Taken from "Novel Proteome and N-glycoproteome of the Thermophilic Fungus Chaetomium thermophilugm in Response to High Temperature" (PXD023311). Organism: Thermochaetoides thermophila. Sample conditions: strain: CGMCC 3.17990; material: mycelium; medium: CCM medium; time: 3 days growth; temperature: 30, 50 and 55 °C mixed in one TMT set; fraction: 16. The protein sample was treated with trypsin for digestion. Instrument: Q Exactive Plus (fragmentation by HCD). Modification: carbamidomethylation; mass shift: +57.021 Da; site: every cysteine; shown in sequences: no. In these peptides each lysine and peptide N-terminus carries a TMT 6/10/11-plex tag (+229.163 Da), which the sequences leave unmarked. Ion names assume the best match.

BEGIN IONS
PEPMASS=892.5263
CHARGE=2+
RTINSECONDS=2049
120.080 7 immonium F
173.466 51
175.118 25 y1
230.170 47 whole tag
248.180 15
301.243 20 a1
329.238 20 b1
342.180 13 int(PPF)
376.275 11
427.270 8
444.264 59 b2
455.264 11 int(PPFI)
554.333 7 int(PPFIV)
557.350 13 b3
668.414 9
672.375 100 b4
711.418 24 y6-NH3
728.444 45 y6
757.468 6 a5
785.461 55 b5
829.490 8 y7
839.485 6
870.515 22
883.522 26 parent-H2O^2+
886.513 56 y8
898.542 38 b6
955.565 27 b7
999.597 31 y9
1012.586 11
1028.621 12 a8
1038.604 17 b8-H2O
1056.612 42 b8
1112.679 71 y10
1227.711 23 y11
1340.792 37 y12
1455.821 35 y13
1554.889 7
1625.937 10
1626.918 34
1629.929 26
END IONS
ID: VDLDLIGTPPFIVR
Conf.: near certain, 99%
Monoisotopic mass: 1783.0447 Da | Explained intensity: 81% | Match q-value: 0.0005 | From protein: Nucleoporin POM152 (POM152, G0SB44) | Protein positions: 584-597 | Organism: Chaetomium thermophilum | Observed mass: 1783.038 Da